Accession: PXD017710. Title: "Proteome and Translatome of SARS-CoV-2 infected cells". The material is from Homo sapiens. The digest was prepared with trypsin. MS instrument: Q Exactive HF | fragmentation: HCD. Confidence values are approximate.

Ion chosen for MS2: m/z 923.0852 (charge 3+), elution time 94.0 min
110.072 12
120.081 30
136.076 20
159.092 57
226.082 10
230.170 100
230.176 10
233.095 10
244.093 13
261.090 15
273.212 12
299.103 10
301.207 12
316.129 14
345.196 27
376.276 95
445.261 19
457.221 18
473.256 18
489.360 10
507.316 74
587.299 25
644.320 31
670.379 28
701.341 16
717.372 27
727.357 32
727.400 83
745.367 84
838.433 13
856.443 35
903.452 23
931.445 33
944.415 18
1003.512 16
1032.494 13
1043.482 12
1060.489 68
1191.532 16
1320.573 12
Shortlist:
- [TMT6plex]-DQNGTWEMESNENFEGYMK[TMT6plex]	0.99
Chemical formula: C113[13C]8H177N27[15N]2O41S2
Calculated monoisotopic mass: 2766.2307 Da
Precursor error: +1.1 ppm
Explained intensity: 89%
Bond coverage: 15 of 18
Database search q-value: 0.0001
Protein's organism: Homo sapiens
Measured neutral mass: 2766.234 Da
Order not fixed by the main ion series: S10-N13
Annotated peaks: 376.276 y1, 507.316 y2, 670.379 y3, 727.400 y4, 856.443 y5, 1003.512 y6, 345.196 b1, 473.256 b2, 587.299 b3, 644.320 b4, 745.367 b5, 931.445 b6, 1060.489 b7, 1191.532 b8, 1320.573 b9, 838.433 y5-18, 727.357 b5-18, 445.261 a2, 717.372 a5, 903.452 a6, 1032.494 a7, 226.082 internal NE-18, 233.095 internal EM-28, 244.093 internal NE, 261.090 internal EM, 316.129 internal WE, 120.081 imm(F), 136.076 imm(Y), 159.092 imm(W), 230.170 cleaved tag